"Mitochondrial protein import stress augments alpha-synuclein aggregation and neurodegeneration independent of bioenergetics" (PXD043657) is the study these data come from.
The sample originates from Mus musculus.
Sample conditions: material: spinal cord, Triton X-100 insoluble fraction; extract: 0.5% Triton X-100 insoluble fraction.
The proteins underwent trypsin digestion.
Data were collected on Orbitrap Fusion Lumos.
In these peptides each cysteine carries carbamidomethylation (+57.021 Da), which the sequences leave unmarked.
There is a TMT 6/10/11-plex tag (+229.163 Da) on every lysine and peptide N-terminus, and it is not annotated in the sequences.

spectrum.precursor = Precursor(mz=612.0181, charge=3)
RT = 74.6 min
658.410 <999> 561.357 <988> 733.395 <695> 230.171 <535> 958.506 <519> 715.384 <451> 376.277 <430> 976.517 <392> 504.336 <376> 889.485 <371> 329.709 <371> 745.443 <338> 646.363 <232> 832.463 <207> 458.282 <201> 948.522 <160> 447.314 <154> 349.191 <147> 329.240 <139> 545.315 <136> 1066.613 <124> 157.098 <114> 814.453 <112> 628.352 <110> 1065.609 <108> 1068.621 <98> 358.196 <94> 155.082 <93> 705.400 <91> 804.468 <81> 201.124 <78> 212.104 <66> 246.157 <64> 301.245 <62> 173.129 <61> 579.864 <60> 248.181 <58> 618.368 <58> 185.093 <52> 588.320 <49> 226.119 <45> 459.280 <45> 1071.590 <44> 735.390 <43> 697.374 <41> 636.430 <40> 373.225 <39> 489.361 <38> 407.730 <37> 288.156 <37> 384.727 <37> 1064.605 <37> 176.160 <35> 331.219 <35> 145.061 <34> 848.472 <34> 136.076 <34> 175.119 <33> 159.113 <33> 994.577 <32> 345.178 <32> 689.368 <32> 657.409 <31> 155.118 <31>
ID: VESTSVGSISPGGAK [confident]
Monoisotopic mass: 1833.0249 Da; Error: +4.1 ppm; Intensity explained: 86%; Source protein: Band 4.1-like protein 3 (Epb41l3, Q9WV92); Location: 795-809; Organism: Mus musculus; Measured neutral mass: 1833.032 Da; Order taken from the database: none
Fragment assignments:
658.410 y5
561.357 y4
733.395 b5
230.171 cleaved tag
958.506 b8-H2O
715.384 b5-H2O
376.277 y1
976.517 b8
504.336 y3
889.485 b7
329.709 y5^2
745.443 y6
646.363 b4
832.463 b6
458.282 b2
948.522 a8
447.314 y2
329.240 b1
545.315 b3
157.098 int. VG
814.453 b6-H2O
628.352 b4-H2O
155.082 int. PG
705.400 a5
804.468 a6
201.124 int. SI
212.104 int. PGG
301.245 a1
173.129 int. SI-CO
618.368 a4
185.093 int. SP
1071.590 b9-H2O
373.225 y6^2
288.156 int. TSV
145.061 int. GS
345.178 int. TSVG